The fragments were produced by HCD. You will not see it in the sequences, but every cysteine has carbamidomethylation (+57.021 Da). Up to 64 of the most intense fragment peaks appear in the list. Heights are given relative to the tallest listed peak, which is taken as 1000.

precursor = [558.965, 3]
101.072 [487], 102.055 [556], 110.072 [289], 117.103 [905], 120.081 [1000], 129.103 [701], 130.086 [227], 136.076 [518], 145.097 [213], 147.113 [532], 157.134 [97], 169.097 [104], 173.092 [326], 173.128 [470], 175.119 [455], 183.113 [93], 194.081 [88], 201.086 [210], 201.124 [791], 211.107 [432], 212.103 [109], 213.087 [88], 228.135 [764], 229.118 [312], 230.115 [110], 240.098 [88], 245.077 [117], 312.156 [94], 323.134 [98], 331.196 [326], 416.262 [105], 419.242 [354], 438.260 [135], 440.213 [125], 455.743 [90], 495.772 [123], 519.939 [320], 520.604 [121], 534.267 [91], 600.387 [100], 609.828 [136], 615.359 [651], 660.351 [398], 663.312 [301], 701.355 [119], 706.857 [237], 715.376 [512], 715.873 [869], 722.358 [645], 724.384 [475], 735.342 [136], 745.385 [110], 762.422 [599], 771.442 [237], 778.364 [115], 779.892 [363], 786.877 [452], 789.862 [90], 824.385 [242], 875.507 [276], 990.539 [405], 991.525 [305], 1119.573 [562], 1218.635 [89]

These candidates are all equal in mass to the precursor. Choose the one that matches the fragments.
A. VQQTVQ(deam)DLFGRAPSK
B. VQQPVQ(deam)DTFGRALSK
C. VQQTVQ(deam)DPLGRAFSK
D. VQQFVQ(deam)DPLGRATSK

(A)
In terms of matched b and y ions, the counts are 14 for A, 4 for B, 11 for C and 4 for D.

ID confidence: firm
Peak labels:
  101.072 immonium Q
  120.081 immonium F
  129.103 y1-18
  130.086 y1-17
  147.113 y1
  169.097 internal-AP
  173.128 internal-TV-28
  183.113 internal-TV-18
  201.124 internal-TV
  211.107 b2-17
  212.103 internal-QT-18
  228.135 b2
  229.118 internal-VQ(deam)
  230.115 internal-QT
  245.077 internal-Q(deam)D
  331.196 y3
  438.260 y8^2
  440.213 b4-17
  495.772 y9^2
  609.828 y11^2
  615.359 y6
  660.351 y12^2
  715.376 y13-18^2
  715.873 y13-17^2
  724.384 y13^2
  745.385 y7-17
  762.422 y7
  779.892 y14-17^2
  875.507 y8
  990.539 y9
  1119.573 y10
  1218.635 y11